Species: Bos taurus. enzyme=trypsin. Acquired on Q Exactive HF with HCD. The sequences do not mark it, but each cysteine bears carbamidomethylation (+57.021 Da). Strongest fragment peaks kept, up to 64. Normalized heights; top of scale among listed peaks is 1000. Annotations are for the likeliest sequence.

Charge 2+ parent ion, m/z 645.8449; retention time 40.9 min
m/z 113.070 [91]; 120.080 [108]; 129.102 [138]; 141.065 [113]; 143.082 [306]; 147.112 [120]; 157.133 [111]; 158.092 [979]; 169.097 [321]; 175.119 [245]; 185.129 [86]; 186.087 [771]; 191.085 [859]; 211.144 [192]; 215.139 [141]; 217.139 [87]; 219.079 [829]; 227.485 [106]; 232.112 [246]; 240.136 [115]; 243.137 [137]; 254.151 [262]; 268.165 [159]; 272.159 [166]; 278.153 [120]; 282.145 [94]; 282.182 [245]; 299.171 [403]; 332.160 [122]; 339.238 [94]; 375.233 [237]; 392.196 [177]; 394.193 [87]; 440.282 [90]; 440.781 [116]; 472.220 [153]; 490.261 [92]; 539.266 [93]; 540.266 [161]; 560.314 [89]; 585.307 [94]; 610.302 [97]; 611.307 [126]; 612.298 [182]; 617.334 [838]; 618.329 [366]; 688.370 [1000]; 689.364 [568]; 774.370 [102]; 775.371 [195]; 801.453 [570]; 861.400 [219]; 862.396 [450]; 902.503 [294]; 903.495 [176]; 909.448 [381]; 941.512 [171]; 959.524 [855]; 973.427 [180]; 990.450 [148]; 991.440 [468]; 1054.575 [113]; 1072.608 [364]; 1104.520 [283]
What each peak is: [(175.119, "y1+"), (375.233, "y3+"), (560.314, "y5+"), (617.334, "y6+"), (688.370, "y7+"), (801.453, "y8+"), (902.503, "y9+"), (959.524, "y10+"), (1072.608, "y11+"), (219.079, "b2+"), (332.160, "b3+"), (158.092, "y1-NH3+"), (941.512, "y10-H2O+"), (472.220, "b5-H2O+"), (585.307, "b6-H2O+"), (191.085, "a2+"), (157.133, "internal-LA-CO"), (185.129, "internal-LA"), (186.087, "internal-AN"), (215.139, "internal-TL"), (254.151, "internal-LGT-H2O"), (272.159, "internal-LGT")]
Rank 1: SMLGTLAGANSLR
P(correct): 0.99
PTMs: none | Share of listed intensity explained: 53% | From protein: Plakophilin-1 (PKP1, Q28161) | Protein positions: 709-721 | Stretches of unproven order: S1-M2, A9-N10, S11-L12